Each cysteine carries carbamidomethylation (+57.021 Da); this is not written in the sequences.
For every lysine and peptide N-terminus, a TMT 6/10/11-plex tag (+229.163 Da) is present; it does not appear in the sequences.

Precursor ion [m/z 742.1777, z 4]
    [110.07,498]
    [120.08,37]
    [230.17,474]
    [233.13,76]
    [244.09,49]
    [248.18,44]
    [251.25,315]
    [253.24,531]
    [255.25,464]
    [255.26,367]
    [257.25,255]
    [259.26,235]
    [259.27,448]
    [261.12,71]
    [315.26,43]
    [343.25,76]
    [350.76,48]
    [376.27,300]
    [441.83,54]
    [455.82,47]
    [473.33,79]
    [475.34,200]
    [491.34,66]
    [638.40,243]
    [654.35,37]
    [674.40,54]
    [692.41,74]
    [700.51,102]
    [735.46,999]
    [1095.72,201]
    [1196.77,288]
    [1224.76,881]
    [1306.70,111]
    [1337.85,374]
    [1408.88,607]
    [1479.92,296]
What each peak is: immonium H (110.07) | whole tag (230.17) | int PY-CO (233.13) | int NE (244.09) | int PY (261.12) | a1 (315.26) | b1 (343.25) | b2²⁺ (350.76) | y1 (376.27) | b4²⁺ (455.82) | y2 (475.34) | b5²⁺ (491.34) | y3 (638.40) | b2 (700.51) | y4 (735.46) | b6 (1095.72) | a7 (1196.77) | b7 (1224.76) | b8 (1337.85) | b9 (1408.88) | b10 (1479.92)
Candidate sequences:
- IKPLANEIAAVSDAAGNHPYVK	near certain, 99%
PTMs: only the fixed ones
Calculated mass: 2964.7005 Da
Backbone bonds with an ion: 13 of 21
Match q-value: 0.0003
Source protein: MICOS complex subunit MIC60 (MGAL_10B032260, A0A8B6F587)
Organism: Mytilus galloprovincialis
Measured neutral mass: 2964.682 Da

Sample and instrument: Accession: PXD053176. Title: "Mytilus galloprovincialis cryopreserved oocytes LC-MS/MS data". The sample is from Mytilus galloprovincialis. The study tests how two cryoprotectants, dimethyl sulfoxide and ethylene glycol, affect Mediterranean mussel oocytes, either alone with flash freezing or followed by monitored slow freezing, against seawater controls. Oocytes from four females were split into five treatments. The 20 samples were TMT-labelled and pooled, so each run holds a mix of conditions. Sample conditions: material: oocytes; multiplexed conditions: seawater control, DMSO 1.5 M, ethylene glycol 1.5 M, each cryoprotectant with flash freezing or monitored slow freezing; fraction: 7. Protease: trypsin. For these measurements the instrument was LTQ Orbitrap Elite.